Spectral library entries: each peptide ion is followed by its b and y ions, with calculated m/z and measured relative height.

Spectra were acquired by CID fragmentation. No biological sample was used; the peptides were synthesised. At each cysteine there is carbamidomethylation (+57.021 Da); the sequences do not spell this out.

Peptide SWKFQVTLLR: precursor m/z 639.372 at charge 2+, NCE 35
274.1186 <14> b2
288.2030 <3> y2
339.1739 <1> b5^2+
401.2871 <6> y3
402.2136 <8> b3
495.7740 <2> b8^2+
502.3347 <71> y4
549.2820 <22> b4
552.3160 <3> b9^2+
595.8558 <7> y9^2+
601.4032 <21> y5
677.3406 <6> b5
729.4617 <44> y6
776.4090 <22> b6
876.5302 <100> y7
877.4567 <51> b7
990.5407 <3> b8
1004.6251 <17> y8
1103.6248 <6> b9

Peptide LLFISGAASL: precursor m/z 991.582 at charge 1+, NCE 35
374.2438 <3> b3
487.3279 <4> b4
505.2617 <12> y6
574.3599 <7> b5
618.3457 <7> y7
631.3813 <7> b6
702.4185 <33> b7
765.4141 <12> y8
773.4556 <98> b8
860.4876 <100> b9
878.4982 <6> y9

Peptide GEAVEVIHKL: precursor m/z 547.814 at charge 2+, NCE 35
187.0713 <29> b2
258.1085 <51> b3
260.1969 <30> y2
357.1768 <18> b4
369.7291 <6> y6^2+
397.2558 <45> y3
419.2633 <23> y7^2+
454.7818 <92> y8^2+
482.2665 <10> b9^2+
486.2195 <11> b5
510.3398 <37> y4
519.3031 <3> y9^2+
585.2878 <16> b6
609.4083 <41> y5
698.3719 <14> b7
738.4509 <100> y6
835.4308 <39> b8
837.5193 <32> y7
908.5564 <23> y8
963.5258 <5> b9

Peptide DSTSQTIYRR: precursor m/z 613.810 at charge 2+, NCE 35
175.1190 <1> y1
354.7112 <1> y5^2+
418.7405 <1> y6^2+
462.2565 <2> y7^2+
494.2834 <1> y3
512.7803 <2> y8^2+
556.2964 <100> y9^2+
1052.5007 <4> b9

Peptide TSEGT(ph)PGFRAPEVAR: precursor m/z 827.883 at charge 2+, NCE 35
345.2245 <2> y3
542.7266 <1> b10^2+
550.3040 <100> y10^2+
571.3198 <3> y5
642.3569 <6> y6
669.3217 <3> y12^2+
705.3085 <1> b13^2+
710.2393 <2> b7
733.8430 <6> y13^2+
798.4581 <2> y7
1013.4088 <2> b9
1084.4459 <1> b10
1099.6007 <2> y10

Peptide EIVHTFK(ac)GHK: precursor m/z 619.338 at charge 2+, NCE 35
243.1339 <21> b2
284.1717 <4> y2
329.6872 <1> y5^2+
341.1932 <20> y3
342.2024 <10> b3
448.7405 <86> y7^2+
477.7558 <8> b8^2+
479.2613 <33> b4
498.2747 <100> y8^2+
511.2987 <27> y4
546.2853 <73> b9^2+
554.8167 <69> y9^2+
580.3090 <21> b5
658.3671 <40> y5
727.3774 <4> b6
759.4148 <89> y6
896.4737 <64> y7
897.4829 <36> b7
954.5043 <11> b8
995.5421 <23> y8
1091.5632 <43> b9
1108.6262 <7> y9

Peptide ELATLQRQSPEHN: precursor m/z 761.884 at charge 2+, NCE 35
270.1197 <9> y2
415.2187 <3> b4
496.2150 <24> y4
498.2363 <2> y8^2+
514.2802 <2> b9^2+
528.3028 <2> b5
554.7783 <5> y9^2+
583.2471 <13> y5
605.3022 <5> y10^2+
627.3279 <3> b11^2+
640.8207 <23> y11^2+
656.3614 <5> b6
695.8573 <100> b12^2+
697.3628 <36> y12^2+
812.4625 <10> b7
867.4067 <11> y7
940.5211 <16> b8
995.4653 <9> y8
1027.5531 <57> b9
1108.5494 <3> y9
1209.5970 <5> y10
1253.6484 <28> b11
1390.7074 <1> b12